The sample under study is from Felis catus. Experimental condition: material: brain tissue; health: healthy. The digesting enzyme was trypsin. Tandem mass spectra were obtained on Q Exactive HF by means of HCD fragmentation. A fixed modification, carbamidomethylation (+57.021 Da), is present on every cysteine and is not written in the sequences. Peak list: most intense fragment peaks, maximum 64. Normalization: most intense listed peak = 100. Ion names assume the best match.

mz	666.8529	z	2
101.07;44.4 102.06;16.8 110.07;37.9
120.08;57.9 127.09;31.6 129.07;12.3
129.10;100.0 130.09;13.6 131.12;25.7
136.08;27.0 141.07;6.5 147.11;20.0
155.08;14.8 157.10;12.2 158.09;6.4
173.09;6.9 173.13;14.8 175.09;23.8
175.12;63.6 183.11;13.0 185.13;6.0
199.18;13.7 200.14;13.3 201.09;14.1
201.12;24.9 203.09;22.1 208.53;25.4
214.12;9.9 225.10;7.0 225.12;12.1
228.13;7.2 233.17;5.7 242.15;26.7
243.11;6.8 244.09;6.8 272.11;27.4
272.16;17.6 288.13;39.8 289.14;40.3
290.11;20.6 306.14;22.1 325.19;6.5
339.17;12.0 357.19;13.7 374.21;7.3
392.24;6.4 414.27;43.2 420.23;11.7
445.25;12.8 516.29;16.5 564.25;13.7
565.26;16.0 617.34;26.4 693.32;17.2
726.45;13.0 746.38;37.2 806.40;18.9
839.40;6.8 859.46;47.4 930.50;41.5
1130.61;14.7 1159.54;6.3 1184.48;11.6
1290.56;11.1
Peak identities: 175.12 y1 | 859.46 y8 | 101.07 Imm-Q | 930.50 y9 | 746.38 y7 | 272.11 b3-H2O | 617.34 y6 | 175.09 a2 | 203.09 b2 | 290.11 b3 | 272.16 SLA internal | 102.06 Imm-E | 516.29 y5 | 1130.61 y11 | 445.25 y4 | 214.12 AAA internal | 374.21 y3 | 158.09 y1-NH3
First choice: AMSLALETAAAQR
Confidence: very high, 99%
Modifications: none | Calculated mass: 1331.6867 Da | Mass error: +3.4 ppm | Explained intensity: 34% | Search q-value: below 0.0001 | From protein: DLG associated protein 2 (DLGAP2, A0ABI7VWY7) | Organism: Felis catus